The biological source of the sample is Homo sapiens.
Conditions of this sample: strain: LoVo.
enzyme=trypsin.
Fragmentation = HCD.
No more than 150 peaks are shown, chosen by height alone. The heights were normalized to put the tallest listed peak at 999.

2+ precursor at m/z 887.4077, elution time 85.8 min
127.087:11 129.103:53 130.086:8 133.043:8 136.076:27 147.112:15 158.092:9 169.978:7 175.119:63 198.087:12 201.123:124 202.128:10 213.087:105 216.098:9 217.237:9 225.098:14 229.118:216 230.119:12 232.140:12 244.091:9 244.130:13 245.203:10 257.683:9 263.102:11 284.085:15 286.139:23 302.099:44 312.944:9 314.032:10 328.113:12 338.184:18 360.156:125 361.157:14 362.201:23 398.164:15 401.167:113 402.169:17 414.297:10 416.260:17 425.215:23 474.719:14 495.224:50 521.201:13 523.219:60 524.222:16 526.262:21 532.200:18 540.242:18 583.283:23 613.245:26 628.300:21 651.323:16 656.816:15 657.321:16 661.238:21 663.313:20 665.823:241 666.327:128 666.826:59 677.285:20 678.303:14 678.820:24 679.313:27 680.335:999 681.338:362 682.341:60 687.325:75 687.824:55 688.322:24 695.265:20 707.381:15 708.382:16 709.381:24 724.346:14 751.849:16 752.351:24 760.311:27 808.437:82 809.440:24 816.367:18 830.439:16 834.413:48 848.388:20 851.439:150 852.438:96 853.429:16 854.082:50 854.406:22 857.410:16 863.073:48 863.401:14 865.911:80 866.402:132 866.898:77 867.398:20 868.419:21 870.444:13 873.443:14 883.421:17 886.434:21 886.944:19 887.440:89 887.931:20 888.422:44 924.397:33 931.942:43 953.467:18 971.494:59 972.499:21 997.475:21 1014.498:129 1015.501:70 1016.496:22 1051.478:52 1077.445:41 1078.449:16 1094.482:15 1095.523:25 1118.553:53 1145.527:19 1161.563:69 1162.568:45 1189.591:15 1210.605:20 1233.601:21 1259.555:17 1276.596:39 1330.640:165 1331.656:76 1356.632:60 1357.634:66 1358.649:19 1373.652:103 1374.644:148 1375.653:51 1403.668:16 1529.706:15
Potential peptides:
  VEGDPDFYK[Carbamyl]PGTSYR | very high, 99%
Mods: carbamylation on K9
Chemical formula: C79H112N20O27
Theoretical neutral mass: 1772.8006 Da
Error: +0.2 ppm
Source protein: Spondin-1 (SPON1, Q9HCB6)
Residues: 65-79
Protein's organism: Homo sapiens
Observed mass: 1772.801 Da
Annotation: 680.335 is y(6); 681.338 is y(6) 13C; 229.118 is b(2); 851.439 is y(7); 1374.644 is y(11) 13C; 1014.498 is y(8); 360.156 is internal PDF; 201.123 is a(2); 401.167 is b(4); 213.087 is internal DP; 1373.652 is y(11); 852.438 is y(7) 13C; 687.325 is y(11)^2+; 1015.501 is y(8) 13C; 1161.563 is y(9); 1357.634 is y(11)-NH3 13C; 175.119 is y(1); 1356.632 is y(11)-NH3; 523.219 is internal PDFY; 682.341 is y(6) 13C2; 687.824 is y(11)^2+ 13C; 1375.653 is y(11) 13C2; 834.413 is y(7)-NH3; 1162.568 is y(9) 13C; 302.099 is internal EGD; 1077.445 is b(9)-NH3; 1276.596 is y(10); 136.076 is imm(Y); 760.311 is b(7); 613.245 is b(6); 678.820 is y(11)-NH3^2+; 688.322 is y(11)^2+ 13C2; 425.215 is y(3); 583.283 is y(5); 286.139 is b(3); 1016.496 is y(8) 13C2; 997.475 is y(8)-NH3; 526.262 is y(4); 663.313 is y(6)-NH3; 338.184 is y(2); 402.169 is b(4) 13C; 1259.555 is y(10)-NH3; 524.222 is internal PDFY 13C; 1078.449 is b(9)-NH3 13C; 284.085 is internal EGD-H2O; 1094.482 is b(9); 361.157 is internal PDF 13C; 230.119 is b(2) 13C; 328.113 is internal DPD; 263.102 is internal DF; 202.128 is a(2) 13C; 158.092 is y(1)-NH3